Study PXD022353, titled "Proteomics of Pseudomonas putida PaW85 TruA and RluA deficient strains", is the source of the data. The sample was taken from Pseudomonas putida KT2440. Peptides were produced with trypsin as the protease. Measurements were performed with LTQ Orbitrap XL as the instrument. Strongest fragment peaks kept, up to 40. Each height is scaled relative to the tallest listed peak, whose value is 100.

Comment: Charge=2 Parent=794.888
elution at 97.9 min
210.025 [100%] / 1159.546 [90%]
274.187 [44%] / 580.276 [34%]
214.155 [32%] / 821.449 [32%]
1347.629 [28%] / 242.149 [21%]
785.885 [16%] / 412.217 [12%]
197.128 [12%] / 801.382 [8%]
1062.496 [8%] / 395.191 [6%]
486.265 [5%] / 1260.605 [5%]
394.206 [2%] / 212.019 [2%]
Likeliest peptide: QLSTPGGFSNNPDVR
Certainty: very strong
Mods: none; Chemical formula: C67H105N21O24; Theoretical neutral mass: 1587.7641 Da; Intensity explained: 65%; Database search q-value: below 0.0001; Protein's organism: Pseudomonas putida; Precursor neutral mass: 1587.761 Da; Stretches of unproven order: Q1-L2, S3-T4, G6-F8, S9-N11, P12-D13, V14-R15
Peak annotations:
274.19 → y2
486.27 → y4
801.38 → y7
1062.50 → y10
1159.55 → y11
580.28 → y11^2
1347.63 → y13
242.15 → b2
412.22 → b4-18
214.16 → a2
785.89 → parent-18^2